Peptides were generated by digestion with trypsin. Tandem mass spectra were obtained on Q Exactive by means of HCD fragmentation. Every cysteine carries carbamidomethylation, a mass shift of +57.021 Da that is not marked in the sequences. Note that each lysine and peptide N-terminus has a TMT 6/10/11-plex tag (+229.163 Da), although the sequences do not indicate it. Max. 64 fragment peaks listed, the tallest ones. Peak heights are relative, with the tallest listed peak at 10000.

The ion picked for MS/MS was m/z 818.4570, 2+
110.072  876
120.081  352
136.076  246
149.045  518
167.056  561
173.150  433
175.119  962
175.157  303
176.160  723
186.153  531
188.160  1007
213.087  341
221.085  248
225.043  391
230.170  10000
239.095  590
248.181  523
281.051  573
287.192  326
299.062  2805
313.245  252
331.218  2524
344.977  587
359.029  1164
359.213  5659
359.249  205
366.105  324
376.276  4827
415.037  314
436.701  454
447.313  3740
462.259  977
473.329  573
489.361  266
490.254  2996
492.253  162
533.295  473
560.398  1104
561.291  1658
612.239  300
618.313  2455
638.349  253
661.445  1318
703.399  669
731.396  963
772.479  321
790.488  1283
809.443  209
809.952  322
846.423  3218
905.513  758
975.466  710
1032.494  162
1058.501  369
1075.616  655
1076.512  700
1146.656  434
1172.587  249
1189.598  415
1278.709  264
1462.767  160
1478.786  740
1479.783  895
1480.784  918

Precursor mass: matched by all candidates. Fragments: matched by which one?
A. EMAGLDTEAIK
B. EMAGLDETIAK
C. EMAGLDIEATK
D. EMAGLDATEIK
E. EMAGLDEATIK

Best fit: B
Matched b and y ions by option: 14 for A, 17 for B, 11 for C, 12 for D and 14 for E.

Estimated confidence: confident, 99%
Ions assigned:
- 376.28: y1 +K
- 447.31: y2 +A
- 560.40: y3 +I
- 661.45: y4 +T
- 790.49: y5 +E
- 905.51: y6 +D
- 1075.62: y8 +GL
- 1146.66: y9 +A
- 359.21: b1 +E
- 490.25: b2 +M
- 561.29: b3 +A
- 618.31: b4 +G
- 731.40: b5 +L
- 846.42: b6 +D
- 975.47: b7 +E
- 1076.51: b8 +T
- 1189.60: b9 +I
- 359.25: y1-17
- 772.48: y5-18
- 1058.50: b8-18
- 331.22: a1
- 462.26: a2
- 533.30: a3
- 703.40: a5
- 809.44: precursor-18^2+
- 230.17: tag ion
- 809.95: precursor-18^2+ M+1